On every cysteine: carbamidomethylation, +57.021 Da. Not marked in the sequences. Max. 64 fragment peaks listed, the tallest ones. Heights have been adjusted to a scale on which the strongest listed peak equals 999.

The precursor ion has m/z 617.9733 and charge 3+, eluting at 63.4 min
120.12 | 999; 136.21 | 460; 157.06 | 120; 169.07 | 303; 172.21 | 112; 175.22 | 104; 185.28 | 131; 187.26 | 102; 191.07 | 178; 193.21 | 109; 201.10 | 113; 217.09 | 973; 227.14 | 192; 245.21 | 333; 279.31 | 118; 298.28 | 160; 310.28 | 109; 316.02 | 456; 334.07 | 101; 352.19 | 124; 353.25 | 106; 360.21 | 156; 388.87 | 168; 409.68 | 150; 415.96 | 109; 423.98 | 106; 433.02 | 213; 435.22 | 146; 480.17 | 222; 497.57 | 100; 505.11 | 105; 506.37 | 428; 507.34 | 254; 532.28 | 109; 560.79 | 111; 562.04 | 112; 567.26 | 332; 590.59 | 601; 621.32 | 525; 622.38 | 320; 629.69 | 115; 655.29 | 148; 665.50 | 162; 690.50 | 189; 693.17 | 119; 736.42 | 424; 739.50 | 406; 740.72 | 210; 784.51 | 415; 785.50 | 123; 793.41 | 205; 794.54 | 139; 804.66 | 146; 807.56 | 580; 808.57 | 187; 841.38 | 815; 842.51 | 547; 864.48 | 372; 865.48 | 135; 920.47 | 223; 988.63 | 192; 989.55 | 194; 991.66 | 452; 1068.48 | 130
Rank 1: TIHQSPEAFGYDAFLR
ID confidence: high
Molecular formula: C85H122N22O25
Theoretical neutral mass: 1850.8951 Da
Error: +1.6 ppm
Cleavages seen: 10 of 15
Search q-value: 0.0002
Protein: Sulfate adenylyltransferase subunit 1 (cysN, A9W4X1)
Residues the ladder does not order: T1-H3, P6-E7, D12-A13, F14-L15
Ion assignments: 175.22 [y1]; 435.22 [y3]; 621.32 [y5]; 784.51 [y6]; 841.38 [y7]; 988.63 [y8]; 352.19 [b3]; 480.17 [b4]; 567.26 [b5]; 793.41 [b7]; 864.48 [b8]; 433.02 [b8^2+]; 1068.48 [b10]; 157.06 [y1-H2O]; 187.26 [a2]; 506.37 [y4 or b9^2+]; 120.12 [immonium F]; 136.21 [immonium Y]; 785.50 [y6 M+1]; 842.51 [y7 M+1]; 865.48 [b8 M+1]

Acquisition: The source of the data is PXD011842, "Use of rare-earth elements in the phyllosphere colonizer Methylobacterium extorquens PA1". Source species: Methylorubrum extorquens PA1. Sample details: strain: PA1; material: bacterial cells. The peptides come from proteins digested with trypsin. Acquisition details: instrument Orbitrap Fusion, fragmentation HCD. Fragment m/z values are accurate only to about 0.5.